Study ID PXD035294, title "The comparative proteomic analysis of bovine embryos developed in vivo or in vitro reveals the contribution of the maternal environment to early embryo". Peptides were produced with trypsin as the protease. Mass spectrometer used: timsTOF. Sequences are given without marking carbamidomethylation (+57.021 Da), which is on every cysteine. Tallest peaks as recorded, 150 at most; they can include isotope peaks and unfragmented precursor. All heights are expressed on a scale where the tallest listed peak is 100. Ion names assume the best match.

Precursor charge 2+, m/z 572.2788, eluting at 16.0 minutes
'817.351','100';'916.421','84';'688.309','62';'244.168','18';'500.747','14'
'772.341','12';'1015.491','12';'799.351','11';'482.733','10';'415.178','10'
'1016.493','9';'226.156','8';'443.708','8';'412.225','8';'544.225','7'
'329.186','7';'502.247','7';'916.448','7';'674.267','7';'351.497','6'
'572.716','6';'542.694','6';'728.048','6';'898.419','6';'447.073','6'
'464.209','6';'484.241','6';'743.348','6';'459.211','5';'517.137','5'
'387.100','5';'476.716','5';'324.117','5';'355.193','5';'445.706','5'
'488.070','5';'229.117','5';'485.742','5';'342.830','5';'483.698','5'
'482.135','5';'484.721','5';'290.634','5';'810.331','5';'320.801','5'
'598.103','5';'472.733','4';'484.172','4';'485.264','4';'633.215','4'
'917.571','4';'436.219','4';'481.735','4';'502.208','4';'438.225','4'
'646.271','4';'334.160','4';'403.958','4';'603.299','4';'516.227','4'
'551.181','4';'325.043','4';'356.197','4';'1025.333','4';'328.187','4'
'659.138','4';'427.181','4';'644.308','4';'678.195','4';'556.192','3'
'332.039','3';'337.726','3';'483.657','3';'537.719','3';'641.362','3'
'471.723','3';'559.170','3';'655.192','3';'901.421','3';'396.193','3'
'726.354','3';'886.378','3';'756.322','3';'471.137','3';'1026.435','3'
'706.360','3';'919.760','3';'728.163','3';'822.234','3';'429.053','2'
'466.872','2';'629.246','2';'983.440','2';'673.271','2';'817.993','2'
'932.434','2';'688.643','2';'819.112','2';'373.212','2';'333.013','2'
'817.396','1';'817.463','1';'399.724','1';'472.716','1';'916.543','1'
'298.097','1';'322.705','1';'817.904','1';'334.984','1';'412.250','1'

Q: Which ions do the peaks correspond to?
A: 244.17 = y2 +PK; 373.21 = y3 +E; 502.25 = y4 +E; 688.31 = y6 +DA; 817.35 = y7 +E; 916.42 = y8 +V; 1015.49 = y9 +V; 226.16 = y2-18; 355.19 = y3-18; 484.24 = y4-18; 799.35 = y7-18; 898.42 = y8-18; 438.23 = b5-18; 229.12 = int. VE; 328.19 = int. VVE; 415.18 = int. VEDA; 427.18 = int. AEEP; 1016.49 = y9 isotope

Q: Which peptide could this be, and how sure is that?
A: GAVVEDAEEPK
Certainty: secure, 99%

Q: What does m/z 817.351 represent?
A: The peak at m/z 817.351 comes from y7, that is, the last 7 residues (EDAEEPK), charge 1+.

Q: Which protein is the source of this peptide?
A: DNA repair nuclease/redox regulator APEX1 (APEX1, P23196), residues 8 to 18.

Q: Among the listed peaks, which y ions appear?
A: y2, y3, y4, y6, y7, y8 and y9.

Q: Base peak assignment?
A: The ion y7 gives the peak at m/z 817.351; it corresponds to the last 7 residues (EDAEEPK), charge 1+.